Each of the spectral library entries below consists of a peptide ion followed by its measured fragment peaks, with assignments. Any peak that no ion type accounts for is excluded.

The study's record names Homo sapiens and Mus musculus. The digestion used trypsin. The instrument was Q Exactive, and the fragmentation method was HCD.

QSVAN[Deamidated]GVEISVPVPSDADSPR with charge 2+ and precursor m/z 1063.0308
BEGIN PEAKS
picco 175.119: 3 "y1"
picco 198.087: 5 "b2-H2O"
picco 216.098: 10 "b2"
picco 244.093: 4 "int AN[Deamidated]G"
picco 272.172: 5 "y2"
picco 297.156: 16 "b3-H2O"
picco 298.138: 8 "b3-NH3"
picco 315.166: 16 "b3"
picco 343.162: 4 "int VAN[Deamidated]G"
picco 359.204: 23 "y3"
picco 368.193: 8 "b4-H2O"
picco 369.176: 9 "b4-NH3"
picco 386.204: 8 "b4"
picco 401.167: 8 "int N[Deamidated]GVE"
picco 483.216: 8 "b5-H2O"
picco 541.226: 9 "b6-NH3"
picco 545.268: 15 "y5"
picco 639.314: 4 "b7-H2O"
picco 640.294: 11 "b7-NH3"
picco 768.348: 4 "b8-H2O"
picco 769.340: 7 "b8-NH3"
picco 786.363: 3 "b8"
picco 844.380: 44 "y8"
picco 881.440: 4 "b9-H2O"
picco 1040.502: 100 "y10"
picco 1054.022: 9 "precursor-H2O²⁺"
picco 1139.568: 11 "y11"
picco 1226.602: 32 "y12"
picco 1339.688: 11 "y13"
picco 1468.727: 11 "y14"
picco 1567.801: 3 "y15"
picco 1624.812: 5 "y16"
picco 1739.844: 8 "y17"
END PEAKS
Certainty: fairly confident

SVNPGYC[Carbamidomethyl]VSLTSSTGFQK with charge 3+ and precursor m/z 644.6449
BEGIN PEAKS
picco 120.081: 21 "Imm-F"
picco 129.102: 19 "y1-H2O"
picco 130.086: 14 "y1-NH3"
picco 133.042: 12 "Imm-C(cam)"
picco 136.076: 23 "Imm-Y"
picco 147.113: 22 "y1"
picco 155.081: 18 "int PG"
picco 159.113: 100 "a2"
picco 173.128: 14 "int SL-CO"
picco 187.108: 55 "b2"
picco 201.123: 14 "int SL"
picco 212.103: 13 "int NP"
picco 257.161: 12 "y2-H2O"
picco 258.145: 14 "y2-NH3"
picco 275.170: 12 "y2"
picco 301.155: 19 "b3"
picco 318.145: 11 "int PGY"
picco 478.173: 14 "int PGYC[Carbamidomethyl]"
picco 479.262: 20 "y4"
picco 580.311: 16 "y5"
picco 667.342: 27 "y6"
picco 754.375: 46 "y7"
picco 778.318: 14 "b7"
picco 855.422: 53 "y8"
picco 968.507: 13 "y9"
picco 1055.542: 23 "y10"
END PEAKS
Certainty: confident